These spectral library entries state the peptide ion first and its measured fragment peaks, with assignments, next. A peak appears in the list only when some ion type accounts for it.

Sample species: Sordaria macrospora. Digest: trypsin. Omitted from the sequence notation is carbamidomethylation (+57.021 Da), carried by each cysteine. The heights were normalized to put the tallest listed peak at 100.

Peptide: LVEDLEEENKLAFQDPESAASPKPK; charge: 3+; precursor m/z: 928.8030
213.16 20 b2
226.15 13 y2-H2O
227.10 4 internal-PE
229.12 4 internal-VE
244.09 5 internal-EN
244.17 13 y2
342.20 4 b3
358.16 4 internal-EDL
391.16 6 internal-FQD
457.23 12 b4
469.31 9 y4
556.35 10 y5
627.38 7 y6
698.42 2 y7
785.45 18 y8
914.48 7 y9
1011.55 100 y10
1109.55 2 y11-NH3
1126.58 18 y11
1155.58 2 y21-H2O++
1237.59 3 y12-NH3
1254.62 5 y12
1312.66 3 b11
1383.68 8 b12
1472.76 2 y14
Confidence: 99%

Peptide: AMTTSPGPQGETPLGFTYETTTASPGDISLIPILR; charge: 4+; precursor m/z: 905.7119
265.12 3 internal-TY
270.11 18 internal-PGD
293.11 3 internal-YE
304.13 3 b3
357.14 6 internal-SPGD
361.17 2 internal-TTAS
380.19 4 internal-PGPQ
383.19 7 internal-PGDI
387.17 5 b4-H2O
394.16 4 internal-TYE
470.22 7 internal-PGDIS
474.20 13 b5-H2O
481.31 4 y4-NH3
492.21 5 b5
498.34 86 y4
566.25 8 internal-PGPQGE
611.42 36 y5
724.51 24 y6
811.54 76 y7
871.39 6 b9
924.62 18 y8
1039.66 5 y9
1057.47 9 b11
1096.68 15 y10
1140.50 10 b12-H2O
1158.51 16 b12
1193.72 100 y11
1280.76 38 y12
1351.81 10 y13
1368.64 7 b14
1425.68 3 b15
1452.85 4 y14
1572.73 5 b16
Confidence: 99%